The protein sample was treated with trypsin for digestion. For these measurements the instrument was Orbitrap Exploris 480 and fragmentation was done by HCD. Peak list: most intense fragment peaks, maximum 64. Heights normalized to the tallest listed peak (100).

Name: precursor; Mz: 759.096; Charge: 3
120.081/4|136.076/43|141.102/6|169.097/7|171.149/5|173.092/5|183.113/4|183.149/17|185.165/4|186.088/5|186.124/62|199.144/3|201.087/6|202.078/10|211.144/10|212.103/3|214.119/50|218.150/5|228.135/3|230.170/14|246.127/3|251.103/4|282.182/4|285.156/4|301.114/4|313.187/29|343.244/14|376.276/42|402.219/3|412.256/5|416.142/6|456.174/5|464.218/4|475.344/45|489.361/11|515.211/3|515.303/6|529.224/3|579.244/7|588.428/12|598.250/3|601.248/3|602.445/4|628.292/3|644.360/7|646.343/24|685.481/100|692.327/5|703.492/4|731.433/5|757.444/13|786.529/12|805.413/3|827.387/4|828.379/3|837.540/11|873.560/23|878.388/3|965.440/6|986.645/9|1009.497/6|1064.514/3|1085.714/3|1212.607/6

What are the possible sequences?
NVVVDANDLSYVISTPIVK[TMT6plex]
How sure: 99%
Runners-up: none

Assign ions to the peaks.
376.276: y1 +K[TMT6plex]
475.344: y2 +V
588.428: y3 +I
685.481: y4 +P
343.244: y4++
786.529: y5 +T
873.560: y6 +S
986.645: y7 +I
1085.714: y8 +V
214.119: b2 +NV
313.187: b3 +V
412.256: b4 +V
827.387: b8
1009.497: b10-H2O
186.124: a2
171.149: int. VV-CO
183.149: int. PI-CO
186.088: int. AN
199.144: int. VV
211.144: int. PI
251.103: int. SY
301.114: int. DAN
416.142: int. DAND
136.076: imm Y
230.170: tag ion

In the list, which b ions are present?
b2, b3, b4 and b8.

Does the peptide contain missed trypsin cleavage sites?
Zero missed sites.